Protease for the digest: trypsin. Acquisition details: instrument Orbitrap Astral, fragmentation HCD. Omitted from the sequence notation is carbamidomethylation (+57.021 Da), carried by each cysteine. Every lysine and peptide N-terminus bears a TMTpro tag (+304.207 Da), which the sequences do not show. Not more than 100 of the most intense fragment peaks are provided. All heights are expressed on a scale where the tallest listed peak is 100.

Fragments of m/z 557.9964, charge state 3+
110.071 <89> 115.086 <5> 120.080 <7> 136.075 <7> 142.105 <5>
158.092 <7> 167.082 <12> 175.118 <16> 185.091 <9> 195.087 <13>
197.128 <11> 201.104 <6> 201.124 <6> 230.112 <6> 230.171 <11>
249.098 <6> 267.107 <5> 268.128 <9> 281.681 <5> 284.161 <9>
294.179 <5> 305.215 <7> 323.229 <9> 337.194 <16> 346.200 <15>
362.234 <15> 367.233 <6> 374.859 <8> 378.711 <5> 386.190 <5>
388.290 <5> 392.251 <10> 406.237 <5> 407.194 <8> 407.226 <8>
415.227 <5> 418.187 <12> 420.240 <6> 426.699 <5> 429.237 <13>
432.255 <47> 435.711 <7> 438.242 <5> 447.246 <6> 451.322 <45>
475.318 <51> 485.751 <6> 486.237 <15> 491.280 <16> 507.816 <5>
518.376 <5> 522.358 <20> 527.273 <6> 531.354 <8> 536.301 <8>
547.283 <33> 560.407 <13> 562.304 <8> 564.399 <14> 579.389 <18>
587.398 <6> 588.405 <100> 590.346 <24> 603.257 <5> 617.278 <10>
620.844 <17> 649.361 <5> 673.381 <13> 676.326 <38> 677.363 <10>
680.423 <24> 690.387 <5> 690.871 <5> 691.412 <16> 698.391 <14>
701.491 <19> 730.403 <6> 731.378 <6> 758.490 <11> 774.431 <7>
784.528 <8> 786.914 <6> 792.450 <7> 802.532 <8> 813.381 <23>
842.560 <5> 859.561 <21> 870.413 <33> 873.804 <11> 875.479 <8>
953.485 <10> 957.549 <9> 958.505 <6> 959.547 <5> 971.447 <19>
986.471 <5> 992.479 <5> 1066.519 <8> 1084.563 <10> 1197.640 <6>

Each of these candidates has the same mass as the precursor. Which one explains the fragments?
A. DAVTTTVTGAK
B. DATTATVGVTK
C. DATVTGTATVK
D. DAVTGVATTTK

Candidate A, DAVTTTVTGAK. The number of matched b and y ions is 8 for A, 3 for B, 4 for C and 4 for D.

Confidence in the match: 99%
Fragment assignments:
- y(1) +K, 451.322
- y(2) +A, 522.358
- y(3) +G, 579.389
- y(4) +T, 680.423
- b(1) +D, 420.240
- b(2) +A, 491.280
- b(3) +V, 590.346
- b(5) +TT, 792.450
- y(3)-17^2+, 281.681
- y(6)-17^2+, 432.255
- b(4)-18, 673.381
- b(5)-18, 774.431
- b(6)-18, 875.479
- a(1), 392.251
- whole tag, 305.215
Apparently also in the isolation window: GLLLTGHEDGTVR/3 at m/z 557.98, with y(1) 175.118, b(2) 475.318, y(5) 547.283, b(3) 588.405, y(6) 676.326, b(4) 701.491, b(6) 859.561, y(8) 870.413